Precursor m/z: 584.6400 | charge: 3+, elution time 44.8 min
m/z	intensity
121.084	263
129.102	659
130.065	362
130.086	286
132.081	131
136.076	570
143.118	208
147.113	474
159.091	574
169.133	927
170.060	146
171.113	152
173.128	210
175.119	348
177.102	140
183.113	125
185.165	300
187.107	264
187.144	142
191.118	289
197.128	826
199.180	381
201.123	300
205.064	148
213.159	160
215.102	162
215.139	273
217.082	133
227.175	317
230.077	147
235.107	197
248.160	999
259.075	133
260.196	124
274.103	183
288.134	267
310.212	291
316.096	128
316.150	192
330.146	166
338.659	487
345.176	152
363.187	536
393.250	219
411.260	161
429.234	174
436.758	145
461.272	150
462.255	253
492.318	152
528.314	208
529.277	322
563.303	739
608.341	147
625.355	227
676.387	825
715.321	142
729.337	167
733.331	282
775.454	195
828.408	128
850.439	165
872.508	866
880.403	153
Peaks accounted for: y1-H2O (129.102), y1-NH3 (130.086), y1 (147.113), Imm-W (159.091), y2 (248.160), b2 (288.134), internal-PVI (310.212), internal-TVD (316.150), y3-H2O (345.176), y3 (363.187), internal-PVIT (411.260), internal-ITVD (429.234), y8^2 (436.758), y4 (462.255), b4 (529.277), y5 (563.303), internal-PVITVD (625.355), y6 (676.387), b6-H2O (715.321), b6 (733.331), y7 (775.454), y8 (872.508), b7 (880.403)
Top candidate: WTLQM(+15.99)GFPVITVDTK
Match confidence: 0.99
Mods: oxidation on M5 | Theoretical neutral mass: 1750.8964 Da | Matched intensity: 47% | Observed mass: 1750.898 Da

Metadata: Proteins were cut into peptides with trypsin. Acquisition: HCD on Q Exactive.